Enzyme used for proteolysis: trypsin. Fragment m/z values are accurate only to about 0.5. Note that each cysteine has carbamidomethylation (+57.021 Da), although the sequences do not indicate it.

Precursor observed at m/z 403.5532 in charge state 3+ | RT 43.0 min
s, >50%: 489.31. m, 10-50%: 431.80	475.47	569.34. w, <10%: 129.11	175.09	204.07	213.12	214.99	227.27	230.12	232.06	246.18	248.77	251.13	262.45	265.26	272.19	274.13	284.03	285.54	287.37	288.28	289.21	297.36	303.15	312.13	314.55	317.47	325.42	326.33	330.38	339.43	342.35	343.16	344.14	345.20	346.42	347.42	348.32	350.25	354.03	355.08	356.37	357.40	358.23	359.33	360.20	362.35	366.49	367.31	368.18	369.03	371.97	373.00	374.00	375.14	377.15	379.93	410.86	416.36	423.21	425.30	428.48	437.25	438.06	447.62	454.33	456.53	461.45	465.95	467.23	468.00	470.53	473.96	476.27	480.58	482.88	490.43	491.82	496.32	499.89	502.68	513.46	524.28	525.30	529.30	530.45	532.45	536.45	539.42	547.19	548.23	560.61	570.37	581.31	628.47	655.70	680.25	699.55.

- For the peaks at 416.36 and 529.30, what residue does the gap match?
  The spacing comes out at 112.94. That corresponds to leucine or isoleucine (L/I), residue mass 113.08.

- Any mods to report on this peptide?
  Nope.

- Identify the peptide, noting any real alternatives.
  ACDYAVLLKR, probability 0.99

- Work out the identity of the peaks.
  175.09 [y1], 232.06 [b2], 303.15 [y2], 416.36 [y3], 431.80 [y7++], 489.31 [y8++], 529.30 [y4], 530.45 [y4 13C], 569.34 [y9++], 628.47 [y5]